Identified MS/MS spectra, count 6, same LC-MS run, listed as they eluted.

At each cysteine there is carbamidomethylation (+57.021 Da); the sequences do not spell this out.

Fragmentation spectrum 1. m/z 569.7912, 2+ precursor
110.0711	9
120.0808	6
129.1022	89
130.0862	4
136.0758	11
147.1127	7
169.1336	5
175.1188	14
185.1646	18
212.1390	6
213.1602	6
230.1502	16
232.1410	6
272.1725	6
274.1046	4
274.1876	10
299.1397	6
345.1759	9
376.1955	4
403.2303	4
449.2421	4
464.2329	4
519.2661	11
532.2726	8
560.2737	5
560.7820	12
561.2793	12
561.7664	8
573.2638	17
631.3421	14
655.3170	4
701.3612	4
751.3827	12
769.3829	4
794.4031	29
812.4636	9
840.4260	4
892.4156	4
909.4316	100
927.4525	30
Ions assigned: 136.0758 immonium Y; 175.1188 y1; 212.1390 b2-H2O; 230.1502 b2; 274.1876 y2; 345.1759 b3; 403.2303 y3; 519.2661 y8^2; 532.2726 y4; 560.7820 precursor-H2O^2; 561.2793 precursor-NH3^2; 631.3421 y5; 794.4031 y6; 909.4316 y7
Candidate sequences: {"TKDYVEEVR": "99%"}
Modifications: none
Formula: C49H79N13O18

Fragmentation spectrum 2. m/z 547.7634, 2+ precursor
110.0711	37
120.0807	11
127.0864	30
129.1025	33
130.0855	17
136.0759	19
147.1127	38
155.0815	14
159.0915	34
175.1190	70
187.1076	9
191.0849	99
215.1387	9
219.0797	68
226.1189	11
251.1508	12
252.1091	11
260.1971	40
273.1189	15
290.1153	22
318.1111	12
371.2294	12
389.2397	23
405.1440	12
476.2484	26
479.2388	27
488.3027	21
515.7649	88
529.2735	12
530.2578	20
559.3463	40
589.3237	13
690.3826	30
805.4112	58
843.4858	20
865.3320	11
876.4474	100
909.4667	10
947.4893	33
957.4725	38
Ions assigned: 129.1025 y1-H2O; 130.0855 y1-NH3; 147.1127 y1; 155.0815 b2-CH4SO; 191.0849 a2; 219.0797 b2; 226.1189 b3-CH4SO; 260.1971 y2; 290.1153 b3; 318.1111 int. ADM; 371.2294 y3-H2O; 389.2397 y3; 405.1440 b4; 488.3027 y4; 515.7649 precursor-CH4SO^2; 559.3463 y5; 690.3826 y6; 805.4112 y7; 876.4474 y8; 947.4893 y9
Candidate sequences: {"M[+15.9949]AADMAVELK": "99%"}
Modifications: oxidation on M1
Formula: C45H79N11O16S2

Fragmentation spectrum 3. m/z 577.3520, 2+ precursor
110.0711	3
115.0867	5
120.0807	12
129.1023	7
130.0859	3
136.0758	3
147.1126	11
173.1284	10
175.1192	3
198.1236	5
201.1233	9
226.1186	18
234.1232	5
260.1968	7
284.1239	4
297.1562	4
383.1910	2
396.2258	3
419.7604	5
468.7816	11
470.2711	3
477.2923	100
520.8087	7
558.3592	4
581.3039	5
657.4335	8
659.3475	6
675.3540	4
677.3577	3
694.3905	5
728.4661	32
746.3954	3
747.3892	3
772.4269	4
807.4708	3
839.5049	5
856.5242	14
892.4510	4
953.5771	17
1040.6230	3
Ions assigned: 129.1023 y1-H2O; 130.0859 y1-NH3; 147.1126 y1; 173.1284 a2; 198.1236 int. PQ-CO; 201.1233 b2; 226.1186 int. PQ; 260.1968 y2; 297.1562 int. PQA; 396.2258 int. PQAV; 468.7816 y9-NH3^2; 477.2923 y9^2; 520.8087 y10^2; 558.3592 y5; 581.3039 int. PQAVNA; 657.4335 y6; 728.4661 y7; 839.5049 y8-NH3; 856.5242 y8; 953.5771 y9
Candidate sequences: {"ISPQAVNAIIK": "99%"}
Modifications: none
Formula: C52H92N14O15

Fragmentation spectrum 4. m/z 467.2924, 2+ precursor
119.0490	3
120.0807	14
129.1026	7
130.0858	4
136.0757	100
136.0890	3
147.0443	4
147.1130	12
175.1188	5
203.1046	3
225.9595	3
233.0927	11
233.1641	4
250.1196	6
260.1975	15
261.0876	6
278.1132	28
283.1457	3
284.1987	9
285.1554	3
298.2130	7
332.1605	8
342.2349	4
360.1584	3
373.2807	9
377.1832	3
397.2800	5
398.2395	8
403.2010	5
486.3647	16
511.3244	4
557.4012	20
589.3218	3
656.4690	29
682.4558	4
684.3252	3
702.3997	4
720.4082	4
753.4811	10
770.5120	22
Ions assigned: 129.1026 y1-H2O; 130.0858 y1-NH3; 136.0757 immonium Y; 147.1130 y1; 250.1196 a2; 260.1975 y2; 261.0876 b2-NH3; 278.1132 b2; 284.1987 int. VAL; 285.1554 int. NVA; 298.2130 int. ALI; 360.1584 b3-NH3; 373.2807 y3; 377.1832 b3; 397.2800 int. VALI; 398.2395 int. NVAL; 486.3647 y4; 557.4012 y5; 656.4690 y6; 753.4811 y7-NH3; 770.5120 y7
Candidate sequences: {"YNVALILK": "99%"}
Modifications: none
Formula: C45H76N10O11

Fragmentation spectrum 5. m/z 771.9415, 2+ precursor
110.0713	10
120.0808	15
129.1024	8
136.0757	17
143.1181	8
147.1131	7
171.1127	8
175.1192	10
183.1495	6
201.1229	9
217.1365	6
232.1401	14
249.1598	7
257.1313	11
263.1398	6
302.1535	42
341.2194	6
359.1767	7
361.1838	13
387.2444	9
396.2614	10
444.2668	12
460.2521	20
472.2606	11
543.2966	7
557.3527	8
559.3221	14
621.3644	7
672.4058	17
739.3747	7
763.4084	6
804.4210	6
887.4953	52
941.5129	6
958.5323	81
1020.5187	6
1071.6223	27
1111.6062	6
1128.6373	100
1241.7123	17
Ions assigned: 143.1181 a2; 171.1127 b2; 175.1192 y1; 232.1401 y2; 302.1535 b3; 359.1767 int. GMLG; 361.1838 y3; 444.2668 a5; 460.2521 y4; 472.2606 b5; 559.3221 y5; 621.3644 y12^2; 672.4058 y6; 887.4953 y8; 941.5129 y9-NH3; 958.5323 y9; 1071.6223 y10; 1111.6062 y11-NH3; 1128.6373 y11; 1241.7123 y12
Candidate sequences: {"LGMLGLANTLVVEGR": "99%"}
Modifications: none
Formula: C67H119N19O20S
Organism: Scophthalmus maximus

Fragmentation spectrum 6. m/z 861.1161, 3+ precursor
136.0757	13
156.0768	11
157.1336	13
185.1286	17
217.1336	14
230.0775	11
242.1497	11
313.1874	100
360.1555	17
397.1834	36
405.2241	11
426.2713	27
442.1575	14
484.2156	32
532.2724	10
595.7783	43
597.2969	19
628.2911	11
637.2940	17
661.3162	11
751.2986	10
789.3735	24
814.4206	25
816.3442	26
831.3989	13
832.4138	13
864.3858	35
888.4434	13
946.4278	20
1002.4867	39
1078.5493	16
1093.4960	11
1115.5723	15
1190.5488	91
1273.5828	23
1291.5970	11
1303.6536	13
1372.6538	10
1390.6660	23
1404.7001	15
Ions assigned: 157.1336 a2; 185.1286 b2; 313.1874 b3; 426.2713 b4; 532.2724 y5; 661.3162 y6; 789.3735 y7; 888.4434 y8; 1002.4867 y9; 1078.5493 y20^2; 1115.5723 y10; 1303.6536 y12; 1404.7001 y13
Candidate sequences: {"ALQIPEPVDTLTSTINVQEAEANK": "90%"}
Modifications: none
Formula: C111H185N29O41

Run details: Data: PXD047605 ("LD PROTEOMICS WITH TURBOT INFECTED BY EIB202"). The sample is from Scophthalmus maximus. Conditions of this sample: material: liver lipid droplets; time: 48 hours post-injection; treatment: PBS injection (control). Proteolysis was carried out with trypsin. Spectra were recorded on Q Exactive HF using HCD fragmentation.